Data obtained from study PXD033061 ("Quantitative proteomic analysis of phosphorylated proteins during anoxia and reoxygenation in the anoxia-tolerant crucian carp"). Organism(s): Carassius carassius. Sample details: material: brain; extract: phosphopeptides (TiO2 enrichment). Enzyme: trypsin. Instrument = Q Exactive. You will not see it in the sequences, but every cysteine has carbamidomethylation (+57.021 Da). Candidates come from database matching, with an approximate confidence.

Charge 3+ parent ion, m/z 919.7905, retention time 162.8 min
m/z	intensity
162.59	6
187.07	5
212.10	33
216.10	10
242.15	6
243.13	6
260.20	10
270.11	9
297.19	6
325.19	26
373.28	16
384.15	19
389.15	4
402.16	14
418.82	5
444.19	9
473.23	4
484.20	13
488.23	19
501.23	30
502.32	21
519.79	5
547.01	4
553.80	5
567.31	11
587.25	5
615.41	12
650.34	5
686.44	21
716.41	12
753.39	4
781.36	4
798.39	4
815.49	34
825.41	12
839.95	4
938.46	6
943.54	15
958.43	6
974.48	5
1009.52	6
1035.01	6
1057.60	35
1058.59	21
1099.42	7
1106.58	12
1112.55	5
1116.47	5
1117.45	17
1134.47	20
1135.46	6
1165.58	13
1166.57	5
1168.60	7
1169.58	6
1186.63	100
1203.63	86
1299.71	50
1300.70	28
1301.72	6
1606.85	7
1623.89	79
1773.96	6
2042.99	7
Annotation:
y10+ 1186.63
y14+ 1623.89
y11+ 1299.71
y9+ 1057.60
y7+ 815.49
internal PN 212.10
b5+ 501.23
internal PNI 325.19
y4+ 502.32
y6+ 686.44
b12+ 1134.47
b4-H2O+ 384.15
b12-NH3+ 1117.45
y3+ 373.28
y8+ 943.54
b4+ 402.16
b5-NH3+ 484.20
y5+ 615.41
internal PNILE 567.31
y2+ 260.20
internal TN 216.10
b3-H2O+ 270.11
internal LE 243.13
b2+ 187.07
a5+ 473.23
Peptide: DATNVGDEGGFAPNILENQEALELLK
Probability correct: 99%
Could also be: none close
Modified residues: none
Elemental formula: C119H189N31O44
Backbone bonds with an ion: 14 of 25
From protein: phosphopyruvate hydratase (eno1b, A0A6P6P588)
Position in protein: 203-228
Precursor neutral mass: 2756.350 Da